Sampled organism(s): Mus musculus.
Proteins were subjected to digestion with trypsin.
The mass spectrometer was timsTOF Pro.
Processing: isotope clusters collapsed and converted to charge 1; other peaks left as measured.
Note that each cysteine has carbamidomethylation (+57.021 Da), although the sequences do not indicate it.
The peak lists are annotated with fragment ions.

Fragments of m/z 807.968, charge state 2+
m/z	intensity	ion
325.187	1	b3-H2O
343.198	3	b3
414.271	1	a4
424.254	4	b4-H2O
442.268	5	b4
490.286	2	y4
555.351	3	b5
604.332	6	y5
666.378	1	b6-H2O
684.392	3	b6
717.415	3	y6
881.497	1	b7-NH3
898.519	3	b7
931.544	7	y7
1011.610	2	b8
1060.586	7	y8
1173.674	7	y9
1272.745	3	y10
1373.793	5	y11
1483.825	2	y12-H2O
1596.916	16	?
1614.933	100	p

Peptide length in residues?
The peptide has 13 residues.

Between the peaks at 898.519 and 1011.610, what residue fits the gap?
gap=113.091; residue=leucine or isoleucine (L/I); residue mass=113.084

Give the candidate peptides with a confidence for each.
#1 LQTVLEK(hib)INETLK, 0.90

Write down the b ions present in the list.
b3, b4, b5, b6, b7 and b8.

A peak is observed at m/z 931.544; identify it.
m/z 931.544 is y7: the last 7 residues (KINETLK), charge 1+.

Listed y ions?
y4, y5, y6, y7, y8, y9, y10 and y11.